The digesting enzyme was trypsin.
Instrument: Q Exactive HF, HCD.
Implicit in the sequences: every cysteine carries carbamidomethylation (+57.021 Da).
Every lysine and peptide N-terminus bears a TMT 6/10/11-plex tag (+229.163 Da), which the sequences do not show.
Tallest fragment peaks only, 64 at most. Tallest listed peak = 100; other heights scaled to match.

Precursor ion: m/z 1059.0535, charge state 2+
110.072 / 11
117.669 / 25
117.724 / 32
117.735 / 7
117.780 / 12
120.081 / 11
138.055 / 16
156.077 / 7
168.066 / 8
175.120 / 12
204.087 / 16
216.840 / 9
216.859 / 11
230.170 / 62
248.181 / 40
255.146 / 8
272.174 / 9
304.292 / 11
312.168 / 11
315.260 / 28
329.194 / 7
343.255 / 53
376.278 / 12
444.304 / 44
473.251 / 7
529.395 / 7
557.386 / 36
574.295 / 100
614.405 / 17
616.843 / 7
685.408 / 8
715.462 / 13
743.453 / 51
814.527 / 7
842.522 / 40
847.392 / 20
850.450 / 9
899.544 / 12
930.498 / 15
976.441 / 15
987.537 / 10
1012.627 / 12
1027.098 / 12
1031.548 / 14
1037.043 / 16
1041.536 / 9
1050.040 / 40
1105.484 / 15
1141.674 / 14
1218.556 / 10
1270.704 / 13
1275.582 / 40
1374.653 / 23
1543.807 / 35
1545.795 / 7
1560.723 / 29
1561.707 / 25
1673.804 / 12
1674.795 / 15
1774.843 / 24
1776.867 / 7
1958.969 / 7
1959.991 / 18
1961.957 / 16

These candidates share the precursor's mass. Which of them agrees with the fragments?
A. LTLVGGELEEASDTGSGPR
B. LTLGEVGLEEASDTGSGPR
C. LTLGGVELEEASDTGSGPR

Choose B, LTLGEVGLEEASDTGSGPR. Matching the b and y ions to the spectrum gives 20 for A, 25 for B and 21 for C.

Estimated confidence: almost certain, 99%
What each peak is: y1+ = 175.120, cleaved tag = 230.170, y2-NH3+ = 255.146, y2+ = 272.174, y3-NH3+ = 312.168, a1+ = 315.260, y3+ = 329.194, b1+ = 343.255, b2+ = 444.304, y5+ = 473.251, a3+ = 529.395, b3+ = 557.386, y6+ = 574.295, b4+ = 614.405, a5+ = 715.462, b5+ = 743.453, a6+ = 814.527, b6+ = 842.522, y9+ = 847.392, b7+ = 899.544, y10+ = 976.441, b8+ = 1012.627, p-H2O++ = 1050.040, y11+ = 1105.484, b9+ = 1141.674, y12+ = 1218.556, b10+ = 1270.704, y13+ = 1275.582, y14+ = 1374.653, b13+ = 1543.807, y16+ = 1560.723, y17+ = 1673.804, y17+ iso1 = 1674.795, y18+ = 1774.843